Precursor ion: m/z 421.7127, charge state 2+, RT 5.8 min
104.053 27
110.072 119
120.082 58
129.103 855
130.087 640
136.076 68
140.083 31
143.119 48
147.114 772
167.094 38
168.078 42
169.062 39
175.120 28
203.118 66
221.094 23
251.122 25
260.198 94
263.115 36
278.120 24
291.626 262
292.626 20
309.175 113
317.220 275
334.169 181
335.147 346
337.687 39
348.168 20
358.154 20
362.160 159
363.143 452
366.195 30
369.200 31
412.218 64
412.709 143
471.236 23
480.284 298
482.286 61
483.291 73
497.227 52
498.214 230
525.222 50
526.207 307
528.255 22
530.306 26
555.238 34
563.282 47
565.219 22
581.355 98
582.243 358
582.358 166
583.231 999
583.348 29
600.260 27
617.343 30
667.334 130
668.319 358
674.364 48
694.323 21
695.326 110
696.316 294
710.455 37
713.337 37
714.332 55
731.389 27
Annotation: 583.231 (b6), 129.103 (y1-H2O), 147.114 (y1), 130.087 (y1-NH3), 363.143 (b4), 668.319 (a7), 335.147 (a4), 526.207 (b5), 480.284 (y4), 696.316 (b7), 317.220 (y3), 498.214 (a5), 412.709 (precursor-H2O^2), 110.072 (H immonium), 309.175 (y5^2), 260.198 (y2), 136.076 (Y immonium), 674.364 (y6), 169.062 (b2), 337.687 (y6^2), 555.238 (a6), 617.343 (y5), 366.195 (y7^2), 731.389 (y7), 221.094 (int YG), 471.236 (int HYGI), 565.219 (b6-H2O), 358.154 (int GHY)
Best match: [Gln->pyro-Glu]-QGGHYGIK
Conf.: 99%
Error: +3.1 ppm | Share of listed intensity explained: 72% | Organism: Acididesulfobacillus acetoxydans | Order not fixed by the main ion series: none

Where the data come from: In terms of species, the sample is from Acididesulfobacillus acetoxydans. Recorded for this sample: strain: DSM 29876; material: cells; medium: anoxic basal medium with glycerol and yeast extract; time: mid-exponential phase; treatment: sulfate as electron acceptor (20 mM sulfate). The proteins had been digested by trypsin. The spectra come from Orbitrap Exploris 480, and fragmentation was by HCD.